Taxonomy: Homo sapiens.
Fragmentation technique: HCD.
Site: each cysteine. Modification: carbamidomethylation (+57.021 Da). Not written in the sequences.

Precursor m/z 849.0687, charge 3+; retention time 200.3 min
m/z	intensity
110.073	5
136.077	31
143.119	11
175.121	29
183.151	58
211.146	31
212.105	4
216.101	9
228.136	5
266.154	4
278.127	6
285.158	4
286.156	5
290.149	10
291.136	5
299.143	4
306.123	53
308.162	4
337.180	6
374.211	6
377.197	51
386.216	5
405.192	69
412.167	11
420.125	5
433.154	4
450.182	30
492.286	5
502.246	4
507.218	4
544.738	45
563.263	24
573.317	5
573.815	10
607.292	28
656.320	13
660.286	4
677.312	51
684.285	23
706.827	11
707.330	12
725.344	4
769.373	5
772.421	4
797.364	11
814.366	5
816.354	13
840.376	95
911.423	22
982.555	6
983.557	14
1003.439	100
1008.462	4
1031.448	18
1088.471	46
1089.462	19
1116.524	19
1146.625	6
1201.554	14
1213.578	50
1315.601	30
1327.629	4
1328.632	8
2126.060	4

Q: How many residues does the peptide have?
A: It contains 22 residues.

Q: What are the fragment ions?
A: 175.121 is y1+, 290.149 is y2+, 450.182 is y3+, 563.263 is y4+, 677.312 is y5+, 840.376 is y6+, 1003.439 is y7+, 1116.524 is y8+, 1213.578 is y9+, 607.292 is y9++, 1327.629 is y10+, 337.180 is b7++, 433.154 is y3-NH3+, 660.286 is y5-NH3+, 306.123 is b3-NH3+, 405.192 is b4-NH3+, 502.246 is b5-NH3+, 656.320 is b7-NH3+, 816.354 is b8-NH3+, 1031.448 is b10-NH3+, 1088.471 is b11-NH3+, 544.738 is b11-NH3++, 1201.554 is b12-NH3+, 1315.601 is b13-NH3+, 706.827 is b14-NH3++, 183.151 is int. PL-CO, 211.146 is int. PL, 212.105 is int. NP, 216.101 is int. SQ, 228.136 is int. LN, 285.158 is int. GLN, 374.211 is int. PLY, 412.167 is int. PPGC, 110.073 is immonium H, 136.077 is immonium Y, 707.330 is b14-NH3++ isotope

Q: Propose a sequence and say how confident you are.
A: QGHVPPGCSQGLNPLYYNLCDR, probability 99%

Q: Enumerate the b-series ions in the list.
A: b7.